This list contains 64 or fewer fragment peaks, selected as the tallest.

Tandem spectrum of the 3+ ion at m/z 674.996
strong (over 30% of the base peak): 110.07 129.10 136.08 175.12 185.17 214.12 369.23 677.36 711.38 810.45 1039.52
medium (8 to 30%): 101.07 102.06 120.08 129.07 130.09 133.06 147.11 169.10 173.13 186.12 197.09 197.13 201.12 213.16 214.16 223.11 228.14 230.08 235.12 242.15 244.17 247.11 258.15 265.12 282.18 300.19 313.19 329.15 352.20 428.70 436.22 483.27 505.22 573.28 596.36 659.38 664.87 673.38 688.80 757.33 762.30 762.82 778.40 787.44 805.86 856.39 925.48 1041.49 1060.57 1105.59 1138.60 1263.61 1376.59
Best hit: VLSLPHGYDGQGPEHSSSR - 0.99
Mods: none
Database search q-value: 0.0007
Source protein: 2-oxoglutarate dehydrogenase, mitochondrial (KGD1, A0A1D8PJ26)
Protein's organism: Candida albicans
Peak annotations:
101.07,Q immonium
102.06,E immonium
110.07,H immonium
136.08,Y immonium
175.12,y1+
185.17,a2+
213.16,b2+
282.18,b3-H2O+
300.19,b3+
428.70,y8++
436.22,y4+
573.28,y5+
688.80,y13++
757.33,y14++
805.86,y15++
856.39,y8+
1039.52,b10+
1376.59,y13+

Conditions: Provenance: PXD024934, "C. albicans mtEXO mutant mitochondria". Source species: Candida albicans. Recorded for this sample: material: isolated mitochondria; extract: FASP trypsin digest. The proteins underwent trypsin digestion. Recorded with HCD fragmentation (instrument: LTQ Orbitrap Elite).